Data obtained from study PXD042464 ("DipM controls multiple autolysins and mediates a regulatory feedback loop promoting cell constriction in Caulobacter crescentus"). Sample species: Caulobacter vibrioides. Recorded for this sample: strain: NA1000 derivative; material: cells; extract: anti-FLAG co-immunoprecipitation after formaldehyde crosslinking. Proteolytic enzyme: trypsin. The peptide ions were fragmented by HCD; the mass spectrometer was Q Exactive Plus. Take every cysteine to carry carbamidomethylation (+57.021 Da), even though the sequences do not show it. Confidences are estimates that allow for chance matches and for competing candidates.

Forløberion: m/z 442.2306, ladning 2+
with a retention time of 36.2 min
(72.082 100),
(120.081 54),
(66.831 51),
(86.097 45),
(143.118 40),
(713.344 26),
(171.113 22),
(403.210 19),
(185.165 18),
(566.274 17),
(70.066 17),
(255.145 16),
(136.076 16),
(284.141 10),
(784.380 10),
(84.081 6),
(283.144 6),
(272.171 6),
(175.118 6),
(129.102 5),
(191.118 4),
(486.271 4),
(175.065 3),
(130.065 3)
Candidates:
1. VAFYMPR (0.99)
Modifications: none; Chemical formula: C42H62N10O9S; Theoretical neutral mass: 882.4422 Da; Mass error: +5.0 ppm; Explained intensity: 69%; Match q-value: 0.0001; From protein: Beta-barrel assembly machine (BAM) protein BamE (bamE, A0A0H3C826); Location: 78-84; Measured neutral mass: 882.447 Da
Peak assignments: y1 (175.12), y2 (272.17), y3 (403.21), y4 (566.27), y5 (713.34), y6 (784.38), b2 (171.11), y2-NH3 (255.15), a2 (143.12), imm P (70.07), imm V (72.08), imm F (120.08), imm Y (136.08)